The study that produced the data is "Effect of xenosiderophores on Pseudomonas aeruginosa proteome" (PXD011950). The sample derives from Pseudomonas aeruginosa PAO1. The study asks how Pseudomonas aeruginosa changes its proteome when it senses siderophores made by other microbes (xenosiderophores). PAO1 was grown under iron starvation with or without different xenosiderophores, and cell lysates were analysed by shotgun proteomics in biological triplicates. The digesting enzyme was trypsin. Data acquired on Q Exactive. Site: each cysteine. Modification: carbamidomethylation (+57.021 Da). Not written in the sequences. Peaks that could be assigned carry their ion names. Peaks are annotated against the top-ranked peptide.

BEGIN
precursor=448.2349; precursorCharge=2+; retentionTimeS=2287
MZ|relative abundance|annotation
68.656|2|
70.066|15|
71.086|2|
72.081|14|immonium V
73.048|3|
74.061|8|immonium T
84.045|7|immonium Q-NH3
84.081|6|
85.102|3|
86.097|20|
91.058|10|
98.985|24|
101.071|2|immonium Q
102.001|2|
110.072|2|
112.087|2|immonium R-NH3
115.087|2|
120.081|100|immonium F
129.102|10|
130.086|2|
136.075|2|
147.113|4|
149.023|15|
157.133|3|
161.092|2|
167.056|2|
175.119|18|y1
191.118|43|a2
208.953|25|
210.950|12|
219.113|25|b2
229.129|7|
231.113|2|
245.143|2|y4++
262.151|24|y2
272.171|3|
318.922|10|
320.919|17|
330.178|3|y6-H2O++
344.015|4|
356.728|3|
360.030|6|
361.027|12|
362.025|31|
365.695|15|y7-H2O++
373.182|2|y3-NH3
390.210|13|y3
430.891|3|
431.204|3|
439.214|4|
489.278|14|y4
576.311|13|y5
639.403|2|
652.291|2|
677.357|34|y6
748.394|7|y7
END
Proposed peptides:
1) FATSVQSR - 99%
Theoretical neutral mass: 894.4559 Da | Error: -0.8 ppm | Share of listed intensity explained: 55% | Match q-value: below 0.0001 | From protein: Probable non-ribosomal peptide synthetase (PA2402, Q9I179) | Residues: 3835-3842 | Species: Pseudomonas aeruginosa | Observed mass: 894.455 Da | Residues the ladder does not order: none